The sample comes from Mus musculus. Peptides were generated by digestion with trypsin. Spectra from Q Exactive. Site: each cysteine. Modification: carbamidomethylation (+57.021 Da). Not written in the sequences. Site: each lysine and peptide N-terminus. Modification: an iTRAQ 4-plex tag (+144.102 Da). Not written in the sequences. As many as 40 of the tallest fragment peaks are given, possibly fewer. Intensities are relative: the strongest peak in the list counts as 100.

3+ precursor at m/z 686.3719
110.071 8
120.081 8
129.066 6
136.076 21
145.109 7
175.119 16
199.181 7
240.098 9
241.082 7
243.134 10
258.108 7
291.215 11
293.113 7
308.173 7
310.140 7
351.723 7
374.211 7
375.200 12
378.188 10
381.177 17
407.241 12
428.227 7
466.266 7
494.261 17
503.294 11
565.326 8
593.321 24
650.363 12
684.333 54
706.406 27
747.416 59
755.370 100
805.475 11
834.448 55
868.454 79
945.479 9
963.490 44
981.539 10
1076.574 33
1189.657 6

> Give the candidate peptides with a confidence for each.
ETPPDALILESPFTNIR
Estimated confidence: very strong, 99%

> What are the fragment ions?
120.081 = Imm-F; 145.109 = intact tag; 175.119 = y1; 243.134 = LE internal; 310.140 = PPD internal; 374.211 = y6++; 375.200 = b2; 381.177 = PPDA internal; 494.261 = PPDAL internal; 503.294 = y4; 650.363 = y5; 684.333 = b5; 747.416 = y6; 755.370 = b6; 834.448 = y7; 868.454 = b7; 945.479 = y8-H2O; 963.490 = y8; 981.539 = b8; 1076.574 = y9; 1189.657 = y10